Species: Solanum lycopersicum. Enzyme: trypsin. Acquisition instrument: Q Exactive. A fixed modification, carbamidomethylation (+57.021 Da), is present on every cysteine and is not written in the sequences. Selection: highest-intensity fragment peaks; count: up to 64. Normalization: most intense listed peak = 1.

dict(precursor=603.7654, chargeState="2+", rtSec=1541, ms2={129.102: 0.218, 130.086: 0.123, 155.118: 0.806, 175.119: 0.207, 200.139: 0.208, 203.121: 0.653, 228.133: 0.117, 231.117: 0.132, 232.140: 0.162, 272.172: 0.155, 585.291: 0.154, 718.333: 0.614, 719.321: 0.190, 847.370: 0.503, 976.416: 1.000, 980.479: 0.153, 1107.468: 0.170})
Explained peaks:
  175.119 y1
  203.121 a2
  231.117 b2
  272.172 y2
  718.333 y6
  847.370 y7
  976.416 y8
  1107.468 y9
What it could be:
1. VMEEGCQTPR (99%)
Modified residues: only the fixed ones
Theoretical neutral mass: 1205.5169 Da
Explained intensity: 62%
Bond coverage: 6 of 9
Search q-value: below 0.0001
Protein match: CBS domain-containing protein (LOC101262200, A0A3Q7FNR9)
Organism: Solanum lycopersicum
Order taken from the database: G5-T8